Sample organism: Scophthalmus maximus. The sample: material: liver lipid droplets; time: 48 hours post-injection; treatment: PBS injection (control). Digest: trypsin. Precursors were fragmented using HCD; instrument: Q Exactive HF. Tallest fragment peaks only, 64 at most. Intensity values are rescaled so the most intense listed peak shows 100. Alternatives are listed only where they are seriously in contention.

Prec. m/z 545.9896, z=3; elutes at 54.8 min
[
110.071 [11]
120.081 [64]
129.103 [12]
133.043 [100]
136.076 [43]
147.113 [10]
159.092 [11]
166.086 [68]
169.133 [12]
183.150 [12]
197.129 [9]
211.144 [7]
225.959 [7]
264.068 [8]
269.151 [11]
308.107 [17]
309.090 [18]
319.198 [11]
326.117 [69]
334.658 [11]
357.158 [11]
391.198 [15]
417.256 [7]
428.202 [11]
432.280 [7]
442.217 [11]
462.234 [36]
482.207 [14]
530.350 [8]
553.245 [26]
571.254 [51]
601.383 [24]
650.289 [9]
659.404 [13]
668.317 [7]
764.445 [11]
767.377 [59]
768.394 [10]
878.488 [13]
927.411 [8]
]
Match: RFLIAYNVNLIATK
Probability correct: 0.99
Modified residues: none | Elemental formula: C77H126N20O19 | Calculated monoisotopic mass: 1634.9508 Da | Precursor error: -2.3 ppm | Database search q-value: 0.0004 | Neutral mass: 1634.947 Da | Order not fixed by the main ion series: R1-L3, N9-L10, A12-T13
Fragment annotation: 147.113 [y1], 319.198 [y3], 432.280 [y4], 659.404 [y6], 417.256 [b3], 530.350 [b4], 601.383 [b5], 764.445 [b6], 878.488 [b7], 129.103 [y1-H2O], 462.234 [int IAYN], 120.081 [immonium F], 136.076 [immonium Y]